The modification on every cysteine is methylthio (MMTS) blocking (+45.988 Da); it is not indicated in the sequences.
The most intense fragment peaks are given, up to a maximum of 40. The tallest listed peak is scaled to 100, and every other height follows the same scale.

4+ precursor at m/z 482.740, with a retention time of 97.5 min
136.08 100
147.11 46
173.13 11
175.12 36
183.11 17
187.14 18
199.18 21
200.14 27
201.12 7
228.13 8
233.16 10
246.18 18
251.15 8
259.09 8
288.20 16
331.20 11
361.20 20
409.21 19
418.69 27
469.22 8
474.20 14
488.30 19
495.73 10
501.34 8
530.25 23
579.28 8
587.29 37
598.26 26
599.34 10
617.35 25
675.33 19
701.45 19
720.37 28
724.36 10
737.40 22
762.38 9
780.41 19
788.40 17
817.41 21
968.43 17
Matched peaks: 147.11 y1; 246.18 y2; 488.30 y4; 617.35 y5; 780.41 y6; 675.33 b6; 788.40 b7; 495.73 b9²⁺; 599.34 y5-H2O; 530.25 b10-H2O²⁺; 136.08 imm. Y
Best hit: ATDHHLLSDSAYEELVK (99%)
PTMs: none; Formula: C84H130N22O30; Calculated mass: 1926.9323 Da; Bonds covered: 8 of 16; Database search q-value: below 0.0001; Protein match: Nuclear migration protein NUM1 (NUM1, Q00402); Organism: Saccharomyces cerevisiae; Measured neutral mass: 1926.931 Da; Residues the ladder does not order: A1-L6, S8-D9, S10-A11, E14-L15

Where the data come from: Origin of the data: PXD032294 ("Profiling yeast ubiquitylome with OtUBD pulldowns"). The sample is from Saccharomyces cerevisiae. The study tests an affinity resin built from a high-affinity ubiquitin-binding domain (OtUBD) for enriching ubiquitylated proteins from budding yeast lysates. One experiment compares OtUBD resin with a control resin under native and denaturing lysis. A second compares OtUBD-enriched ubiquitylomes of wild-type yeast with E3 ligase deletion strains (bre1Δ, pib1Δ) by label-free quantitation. Experimental condition: material: whole cell lysate, affinity pulldown eluate; medium: YPD; time: mid-exponential phase. Proteolytic enzyme: trypsin. These spectra were measured on Q Exactive.